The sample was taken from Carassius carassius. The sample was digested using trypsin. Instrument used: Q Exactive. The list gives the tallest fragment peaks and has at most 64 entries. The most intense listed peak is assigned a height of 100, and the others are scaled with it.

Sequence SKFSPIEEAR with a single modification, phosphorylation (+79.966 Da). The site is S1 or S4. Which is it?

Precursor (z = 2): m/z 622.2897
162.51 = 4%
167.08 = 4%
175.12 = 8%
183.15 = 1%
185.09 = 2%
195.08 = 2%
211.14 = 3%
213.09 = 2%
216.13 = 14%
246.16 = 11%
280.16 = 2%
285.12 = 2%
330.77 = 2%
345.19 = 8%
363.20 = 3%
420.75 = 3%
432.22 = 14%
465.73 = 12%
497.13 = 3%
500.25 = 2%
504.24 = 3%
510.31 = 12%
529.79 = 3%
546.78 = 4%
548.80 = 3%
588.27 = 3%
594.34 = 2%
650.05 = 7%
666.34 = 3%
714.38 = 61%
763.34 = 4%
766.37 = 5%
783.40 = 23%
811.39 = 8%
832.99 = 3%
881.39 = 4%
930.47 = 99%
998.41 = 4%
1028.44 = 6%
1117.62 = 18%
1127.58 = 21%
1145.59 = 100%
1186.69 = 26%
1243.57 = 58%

Agreement with b2 at 216.13, y7 at 881.39 and y8 at 1028.44 is found for S4 but not for S1. The modification is located at S4, i.e. SKFS[+79.9663]PIEEAR.

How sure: almost certain
Peak annotations:
| m/z | ion |
|---|---|
| 175.12 | y1 |
| 183.15 | int. PI-CO |
| 211.14 | int. PI |
| 216.13 | b2 |
| 246.16 | y2 |
| 345.19 | b3-H2O |
| 363.20 | b3 |
| 432.22 | b4-H3PO4 |
| 465.73 | y8-H3PO4++ |
| 504.24 | y4 |
| 529.79 | y9-H3PO4++ |
| 714.38 | y6 |
| 783.40 | y7-H3PO4 |
| 881.39 | y7 |
| 930.47 | y8-H3PO4 |
| 998.41 | b8 |
| 1028.44 | y8 |
| 1243.57 | prec |